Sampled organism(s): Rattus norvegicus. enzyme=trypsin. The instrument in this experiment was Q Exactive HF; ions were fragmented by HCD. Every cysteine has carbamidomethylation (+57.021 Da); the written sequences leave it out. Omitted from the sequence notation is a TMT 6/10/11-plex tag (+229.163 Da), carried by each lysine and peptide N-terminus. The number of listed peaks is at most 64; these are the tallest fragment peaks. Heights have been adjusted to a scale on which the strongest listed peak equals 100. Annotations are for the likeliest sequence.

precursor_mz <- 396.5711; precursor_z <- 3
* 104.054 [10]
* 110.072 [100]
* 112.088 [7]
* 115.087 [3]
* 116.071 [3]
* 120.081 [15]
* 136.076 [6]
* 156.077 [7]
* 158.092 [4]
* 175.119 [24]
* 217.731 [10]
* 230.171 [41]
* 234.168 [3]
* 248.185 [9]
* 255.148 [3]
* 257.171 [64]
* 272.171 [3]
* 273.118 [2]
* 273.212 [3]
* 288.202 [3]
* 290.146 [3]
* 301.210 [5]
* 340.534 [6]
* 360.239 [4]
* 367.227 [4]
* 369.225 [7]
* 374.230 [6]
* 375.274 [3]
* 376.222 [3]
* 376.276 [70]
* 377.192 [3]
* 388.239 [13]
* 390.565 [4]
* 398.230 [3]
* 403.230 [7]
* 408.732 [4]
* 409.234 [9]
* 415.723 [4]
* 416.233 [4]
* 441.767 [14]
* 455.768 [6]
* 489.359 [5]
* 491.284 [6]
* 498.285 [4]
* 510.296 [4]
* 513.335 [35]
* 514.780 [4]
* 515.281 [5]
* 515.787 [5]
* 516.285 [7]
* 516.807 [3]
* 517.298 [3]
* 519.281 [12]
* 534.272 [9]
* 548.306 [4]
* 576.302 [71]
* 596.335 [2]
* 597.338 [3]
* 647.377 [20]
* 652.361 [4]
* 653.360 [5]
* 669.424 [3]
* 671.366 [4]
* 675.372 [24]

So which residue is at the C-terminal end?
Lysine (K).

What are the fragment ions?
y1 376.28, y2 513.34, y2²⁺ 257.17, y4 669.42, b1 301.21, b2 388.24, b3 519.28, b4 576.30, b5 675.37, a1 273.21, a3 491.28, a4 548.31, a5 647.38, parent-H2O³⁺ 390.57, imm(M) 104.05, imm(H) 110.07, tag ion 230.17

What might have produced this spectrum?
ASMGVHK, 99%

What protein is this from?
Fam91a1 protein (Fam91a1, B2RYP3), residues 632 to 638; the same sequence is also encoded elsewhere (other genes: 1).